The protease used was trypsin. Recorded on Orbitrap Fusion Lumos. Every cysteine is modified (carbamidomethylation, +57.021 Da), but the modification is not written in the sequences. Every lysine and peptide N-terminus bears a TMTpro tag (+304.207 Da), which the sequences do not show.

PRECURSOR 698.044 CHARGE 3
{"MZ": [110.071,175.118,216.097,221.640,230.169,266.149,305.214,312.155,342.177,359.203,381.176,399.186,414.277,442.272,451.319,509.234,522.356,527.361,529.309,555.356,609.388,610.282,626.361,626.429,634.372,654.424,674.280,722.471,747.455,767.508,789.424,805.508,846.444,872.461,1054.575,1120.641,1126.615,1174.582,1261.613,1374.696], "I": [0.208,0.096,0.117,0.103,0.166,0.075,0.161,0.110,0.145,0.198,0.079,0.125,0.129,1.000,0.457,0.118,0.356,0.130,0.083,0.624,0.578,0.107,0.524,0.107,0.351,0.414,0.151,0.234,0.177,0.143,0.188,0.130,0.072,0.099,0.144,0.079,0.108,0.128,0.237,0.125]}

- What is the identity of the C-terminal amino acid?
  It is arginine (R).

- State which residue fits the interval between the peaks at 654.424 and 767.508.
  The spacing comes out at 113.084. That corresponds to leucine or isoleucine (L/I), residue mass 113.084.

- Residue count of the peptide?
  The peptide is 17 residues long.

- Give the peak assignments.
  - imm H, 110.071
- y1+, 175.118
- b1++, 221.640
- tag ion, 305.214
- y3-NH3+, 342.177
- y3+, 359.203
- a1+, 414.277
- b1+, 442.272
- a2+, 527.361
- y5+, 529.309
- b2+, 555.356
- y6+, 626.361
- a3+, 626.429
- b3+, 654.424
- b4+, 767.508
- y7+, 789.424
- y8-CH4SO+, 872.461
- y12-CH4SO+, 1174.582
- y13-CH4SO+, 1261.613
- y14-CH4SO+, 1374.696

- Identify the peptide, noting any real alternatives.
  HIVLSGGSTM[+15.9949]YPGLPSR
Assignment confidence: confident, 99%